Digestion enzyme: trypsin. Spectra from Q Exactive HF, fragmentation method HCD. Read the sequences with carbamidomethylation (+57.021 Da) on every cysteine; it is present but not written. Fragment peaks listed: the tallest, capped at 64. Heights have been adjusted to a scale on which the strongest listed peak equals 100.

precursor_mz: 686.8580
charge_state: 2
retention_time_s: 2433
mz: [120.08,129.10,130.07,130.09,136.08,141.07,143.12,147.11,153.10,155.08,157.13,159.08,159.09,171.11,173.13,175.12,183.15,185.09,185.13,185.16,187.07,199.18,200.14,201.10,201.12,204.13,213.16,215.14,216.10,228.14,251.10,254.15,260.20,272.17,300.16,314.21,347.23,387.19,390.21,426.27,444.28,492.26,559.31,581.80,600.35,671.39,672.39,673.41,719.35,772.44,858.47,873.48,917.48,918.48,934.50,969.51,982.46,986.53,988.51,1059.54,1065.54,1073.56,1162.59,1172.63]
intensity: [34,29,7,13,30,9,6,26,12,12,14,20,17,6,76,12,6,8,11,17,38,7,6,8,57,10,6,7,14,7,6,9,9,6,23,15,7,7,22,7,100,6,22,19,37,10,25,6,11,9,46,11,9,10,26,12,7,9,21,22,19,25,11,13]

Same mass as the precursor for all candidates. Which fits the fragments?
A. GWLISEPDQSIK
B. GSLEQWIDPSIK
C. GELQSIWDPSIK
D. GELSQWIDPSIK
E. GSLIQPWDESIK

Result: D, GELSQWIDPSIK. Match counts for b and y ions: 3 for A, 9 for B, 9 for C, 12 for D and 3 for E.

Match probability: 99%
Labelled peaks: 147.11 y1 | 260.20 y2 | 347.23 y3 | 444.28 y4 | 559.31 y5 | 672.39 y6 | 858.47 y7 | 986.53 y8 | 1073.56 y9 | 187.07 b2 | 300.16 b3 | 387.19 b4 | 129.10 y1-H2O | 130.09 y1-NH3 | 426.27 y4-H2O | 969.51 y8-NH3 | 159.08 a2 | 159.09 immonium W